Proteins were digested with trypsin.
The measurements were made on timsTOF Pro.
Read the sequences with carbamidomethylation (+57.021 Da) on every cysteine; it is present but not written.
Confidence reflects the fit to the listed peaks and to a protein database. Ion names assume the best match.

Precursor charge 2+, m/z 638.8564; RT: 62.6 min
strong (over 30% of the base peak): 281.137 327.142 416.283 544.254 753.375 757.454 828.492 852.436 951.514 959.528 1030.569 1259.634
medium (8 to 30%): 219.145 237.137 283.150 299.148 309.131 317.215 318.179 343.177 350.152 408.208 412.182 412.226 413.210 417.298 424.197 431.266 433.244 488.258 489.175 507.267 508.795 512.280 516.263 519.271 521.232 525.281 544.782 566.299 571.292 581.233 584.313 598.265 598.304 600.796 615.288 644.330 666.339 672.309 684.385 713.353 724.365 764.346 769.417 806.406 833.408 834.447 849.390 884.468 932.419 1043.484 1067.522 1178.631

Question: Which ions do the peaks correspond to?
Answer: y3+ 317.215, y4+ 416.283, y7+ 757.454, y8+ 828.492, y9+ 959.528, y10+ 1030.569, b3+ 318.179, y10-NH3++ 507.267, a2+ 219.145, FAM internal 350.152, ANNL internal 413.210

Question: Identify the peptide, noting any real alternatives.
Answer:
1. VFAMANNLVAVK (0.99)

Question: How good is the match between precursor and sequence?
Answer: A theoretical m/z of 638.8577 puts the error at -2.1 ppm.

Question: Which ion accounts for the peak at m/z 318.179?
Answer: You are looking at b3+ at m/z 318.179, which corresponds to the first 3 residues (VFA), charge 1+.